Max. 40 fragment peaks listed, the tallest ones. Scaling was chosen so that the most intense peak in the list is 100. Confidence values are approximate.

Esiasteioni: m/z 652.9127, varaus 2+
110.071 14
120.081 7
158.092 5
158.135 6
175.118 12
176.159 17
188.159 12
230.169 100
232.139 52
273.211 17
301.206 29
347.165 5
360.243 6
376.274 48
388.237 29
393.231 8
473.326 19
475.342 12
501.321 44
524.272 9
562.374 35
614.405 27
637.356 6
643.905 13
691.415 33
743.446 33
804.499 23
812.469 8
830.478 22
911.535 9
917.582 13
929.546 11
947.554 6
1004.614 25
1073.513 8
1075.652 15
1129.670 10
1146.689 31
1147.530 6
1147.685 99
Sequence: [+229.1629]-ASLIESVK[+229.1629]
Confidence: confident, 99%
Chemical formula: C53[13C]8H107N11[15N]2O17 | Calculated monoisotopic mass: 1303.8117 Da | Matched intensity: 63% | Bond coverage: 7 of 7 | Organism: Nematostella vectensis | Neutral mass: 1303.811 Da
Matched peaks:
230.17 → whole tag
273.21 → a1
301.21 → b1
360.24 → a2
376.27 → y1
388.24 → b2
473.33 → a3
475.34 → y2
501.32 → b3
562.37 → y3
614.41 → b4
643.91 → p-H2O++
691.42 → y4
743.45 → b5
804.50 → y5
812.47 → b6-H2O
830.48 → b6
911.54 → b7-H2O
917.58 → y6
929.55 → b7
1004.61 → y7

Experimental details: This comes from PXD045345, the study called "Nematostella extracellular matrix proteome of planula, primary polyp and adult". Organism(s): Nematostella vectensis. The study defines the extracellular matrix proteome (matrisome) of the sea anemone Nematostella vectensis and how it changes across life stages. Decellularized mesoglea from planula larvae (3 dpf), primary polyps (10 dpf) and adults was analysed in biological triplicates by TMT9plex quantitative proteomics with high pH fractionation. Experimental condition: material: decellularized mesoglea (extracellular matrix). The peptides result from digestion with trypsin. Instrument for these spectra: Q Exactive.